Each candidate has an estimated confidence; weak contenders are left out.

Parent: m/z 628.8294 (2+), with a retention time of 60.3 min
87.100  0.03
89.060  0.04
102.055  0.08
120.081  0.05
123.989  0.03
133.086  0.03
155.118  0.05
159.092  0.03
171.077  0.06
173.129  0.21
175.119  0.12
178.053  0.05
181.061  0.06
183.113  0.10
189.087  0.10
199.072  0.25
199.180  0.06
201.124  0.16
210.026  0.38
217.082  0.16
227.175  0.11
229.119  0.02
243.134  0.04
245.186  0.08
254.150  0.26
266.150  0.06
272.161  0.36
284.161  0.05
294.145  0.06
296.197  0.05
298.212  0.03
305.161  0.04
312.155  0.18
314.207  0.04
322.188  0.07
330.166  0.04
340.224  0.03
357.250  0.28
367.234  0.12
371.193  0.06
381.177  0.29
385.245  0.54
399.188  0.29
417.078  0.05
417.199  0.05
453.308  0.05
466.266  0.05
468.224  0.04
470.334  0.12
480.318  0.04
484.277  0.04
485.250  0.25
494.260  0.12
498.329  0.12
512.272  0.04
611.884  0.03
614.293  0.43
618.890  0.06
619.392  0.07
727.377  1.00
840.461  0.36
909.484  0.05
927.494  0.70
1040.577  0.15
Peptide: ESLSILEYFR
Conf.: 99%
PTMs: none
Chemical formula: C58H89N13O18
Precursor mass error: -0.5 ppm
Explained intensity: 58%
Bond coverage: 8 of 9
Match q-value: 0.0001
Ions assigned: 102.055: a1, 120.081: immonium F, 173.129: SL-CO internal, 175.119: y1, 183.113: SL-H2O internal, 189.087: a2, 199.072: b2-H2O, 199.180: IL-CO internal, 201.124: SL internal, 217.082: b2, 227.175: IL internal, 243.134: LE internal, 296.197: LSI-H2O internal, 305.161: y2-NH3, 312.155: b3-H2O, 314.207: LSI internal, 322.188: y2, 330.166: b3, 399.188: b4-H2O, 417.199: b4, 468.224: y3-NH3, 485.250: y3, 512.272: b5-H2O, 614.293: y4, 727.377: y5, 840.461: y6, 909.484: y7-H2O, 927.494: y7, 1040.577: y8

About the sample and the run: The sample analysed here came from Synechocystis sp. PCC 6803 substr. GT-I. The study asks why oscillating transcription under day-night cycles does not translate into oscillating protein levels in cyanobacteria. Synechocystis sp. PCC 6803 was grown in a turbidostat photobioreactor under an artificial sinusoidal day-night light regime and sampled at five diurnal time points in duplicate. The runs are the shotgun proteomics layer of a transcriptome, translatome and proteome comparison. Conditions of this sample: strain: PCC 6803 substrain GT-I; material: cells; medium: BG-11; setting: turbidostat photobioreactor, artificial day-night light regime, 7% CO2. The digesting enzyme was trypsin. MS2 spectra: HCD, acquired on Q Exactive HF.